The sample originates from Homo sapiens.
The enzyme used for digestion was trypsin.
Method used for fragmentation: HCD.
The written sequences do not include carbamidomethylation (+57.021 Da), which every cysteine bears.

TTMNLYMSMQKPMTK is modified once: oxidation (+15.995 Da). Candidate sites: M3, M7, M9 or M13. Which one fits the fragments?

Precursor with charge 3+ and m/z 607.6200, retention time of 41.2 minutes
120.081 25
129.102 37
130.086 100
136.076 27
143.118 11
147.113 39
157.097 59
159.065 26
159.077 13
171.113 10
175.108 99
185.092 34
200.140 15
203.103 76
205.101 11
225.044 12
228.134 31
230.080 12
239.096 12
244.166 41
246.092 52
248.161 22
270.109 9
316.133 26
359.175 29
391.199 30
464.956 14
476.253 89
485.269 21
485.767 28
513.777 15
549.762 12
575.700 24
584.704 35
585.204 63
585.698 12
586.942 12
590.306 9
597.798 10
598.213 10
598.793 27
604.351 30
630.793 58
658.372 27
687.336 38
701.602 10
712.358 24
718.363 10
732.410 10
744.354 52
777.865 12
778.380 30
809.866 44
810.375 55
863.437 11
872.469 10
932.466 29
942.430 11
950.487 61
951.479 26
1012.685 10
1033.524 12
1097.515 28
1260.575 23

Looking at y7 at 863.437 and y8 at 950.487, the match is with M7, not with M9. Ion evidence (y10^2 at 630.793, y11^2 at 687.336 and y12^2 at 744.354) fits M7, not M3. M7 fits y4 at 476.253, y5 at 604.351 and y8 at 950.487; the alternative, M13, fails to. The site is M7, that is, TTMNLYM(ox)SMQKPMTK.

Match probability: 0.98
Peak annotations: 147.113 (y1); 248.161 (y2); 476.253 (y4); 604.351 (y5); 732.410 (y6); 863.437 (y7); 950.487 (y8); 1097.515 (y9); 1260.575 (y10); 630.793 (y10^2); 687.336 (y11^2); 744.354 (y12^2); 809.866 (y13^2); 203.103 (b2); 129.102 (y1-H2O); 130.086 (y1-NH3); 932.466 (y8-H2O); 1033.524 (y9-CH4SO); 598.793 (y10-CH4SO^2); 712.358 (y12-CH4SO^2); 185.092 (b2-H2O); 316.133 (b3-H2O); 175.108 (a2); 200.140 (int. NL-CO); 228.134 (int. NL); 246.092 (int. MN); 359.175 (int. MNL); 391.199 (int. NLY); 136.076 (imm(Y)); 810.375 (y13^2 13C)